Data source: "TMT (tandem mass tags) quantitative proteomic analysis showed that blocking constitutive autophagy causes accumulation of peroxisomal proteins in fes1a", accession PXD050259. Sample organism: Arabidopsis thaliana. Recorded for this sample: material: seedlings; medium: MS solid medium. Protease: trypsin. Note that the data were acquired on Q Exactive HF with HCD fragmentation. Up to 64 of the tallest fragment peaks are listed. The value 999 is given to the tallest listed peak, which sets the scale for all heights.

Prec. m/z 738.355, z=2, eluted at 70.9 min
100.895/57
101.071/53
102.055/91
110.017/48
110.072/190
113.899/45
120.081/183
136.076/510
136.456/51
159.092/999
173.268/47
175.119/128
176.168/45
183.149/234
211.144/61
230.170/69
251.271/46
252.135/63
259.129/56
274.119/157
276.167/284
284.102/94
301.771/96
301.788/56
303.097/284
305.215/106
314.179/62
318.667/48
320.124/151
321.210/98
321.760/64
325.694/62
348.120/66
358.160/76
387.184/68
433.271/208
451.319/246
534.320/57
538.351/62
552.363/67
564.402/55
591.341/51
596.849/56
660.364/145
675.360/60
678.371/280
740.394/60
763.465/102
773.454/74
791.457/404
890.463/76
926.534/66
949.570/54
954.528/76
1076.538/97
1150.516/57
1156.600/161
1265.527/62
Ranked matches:
* (+304.21)-QTGSLYSDWD (confidence 0.99)
Explained intensity: 44%; Backbone bonds with an ion: 7 of 9
Labelled peaks:
* 101.071 = Q immonium
* 136.076 = Y immonium
* 159.092 = W immonium
* 305.215 = intact tag
* 320.124 = y2+
* 433.271 = b1+
* 534.320 = b2+
* 591.341 = b3+
* 660.364 = b4-H2O+
* 678.371 = b4+
* 763.465 = a5+
* 773.454 = b5-H2O+
* 791.457 = b5+
* 954.528 = b6+